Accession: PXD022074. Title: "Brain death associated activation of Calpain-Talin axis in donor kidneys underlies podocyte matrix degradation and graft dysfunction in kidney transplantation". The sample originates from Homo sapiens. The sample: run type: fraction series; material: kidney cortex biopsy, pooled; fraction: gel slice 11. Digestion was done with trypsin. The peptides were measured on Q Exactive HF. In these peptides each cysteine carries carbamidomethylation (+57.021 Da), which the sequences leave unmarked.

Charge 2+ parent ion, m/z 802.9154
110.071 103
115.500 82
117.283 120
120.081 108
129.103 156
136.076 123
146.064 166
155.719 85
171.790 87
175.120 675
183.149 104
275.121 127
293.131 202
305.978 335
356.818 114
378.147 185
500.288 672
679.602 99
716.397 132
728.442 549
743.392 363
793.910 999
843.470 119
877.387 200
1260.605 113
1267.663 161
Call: (ac)-MFGIDRDAIAQAVR (prob. 90%)
Mods: acetylation on the N-terminus; Formula: C69H113N21O21S; Theoretical neutral mass: 1603.8141 Da; Intensity explained: 69%; Bond coverage: 7 of 13; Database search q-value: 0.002; Taxon: Homo sapiens; Order not fixed by the main ion series: F2-G3, I4-D5, A8-Q11, A12-V13
Marked peaks:
120.081  imm F
146.064  a1
175.120  y1
293.131  a2
378.147  b3
500.288  y9++
716.397  y13++
728.442  y7
793.910  prec-H2O++
843.470  y8
877.387  b7
1260.605  b11
1267.663  y12-NH3